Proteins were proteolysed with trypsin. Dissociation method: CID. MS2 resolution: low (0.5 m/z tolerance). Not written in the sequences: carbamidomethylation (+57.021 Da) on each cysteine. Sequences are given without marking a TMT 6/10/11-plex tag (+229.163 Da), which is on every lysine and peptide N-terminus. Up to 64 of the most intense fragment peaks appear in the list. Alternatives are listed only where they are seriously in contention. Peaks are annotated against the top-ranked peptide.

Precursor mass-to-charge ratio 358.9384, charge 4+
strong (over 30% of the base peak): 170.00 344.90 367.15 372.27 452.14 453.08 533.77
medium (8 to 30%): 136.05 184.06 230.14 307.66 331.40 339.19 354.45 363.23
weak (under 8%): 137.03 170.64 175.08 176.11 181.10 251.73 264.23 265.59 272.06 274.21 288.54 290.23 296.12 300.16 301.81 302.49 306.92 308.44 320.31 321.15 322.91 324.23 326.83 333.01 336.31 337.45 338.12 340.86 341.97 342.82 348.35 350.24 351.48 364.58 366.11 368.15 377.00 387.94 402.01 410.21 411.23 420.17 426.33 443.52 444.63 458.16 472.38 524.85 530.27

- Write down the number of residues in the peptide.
  9 residues long.

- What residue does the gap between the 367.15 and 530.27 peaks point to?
  The separation is 163.12, consistent with tyrosine (Y) at residue mass 163.06.

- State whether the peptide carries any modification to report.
  None.

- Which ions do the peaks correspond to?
  175.08 y1 +R, 307.66 y5++, 372.27 y6++ +E, 452.14 y7++ +C, 533.77 y8++ +Y, 367.15 b1 +H, 184.06 b1++, 530.27 b2 +Y, 363.23 y6-H2O++, 339.19 a1, 354.45 prec-H2O++++, 136.05 imm Y, 368.15 b1 13C

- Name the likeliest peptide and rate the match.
  1. HYCESVRPR	secure, 99%

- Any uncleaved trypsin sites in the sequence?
  No site was missed.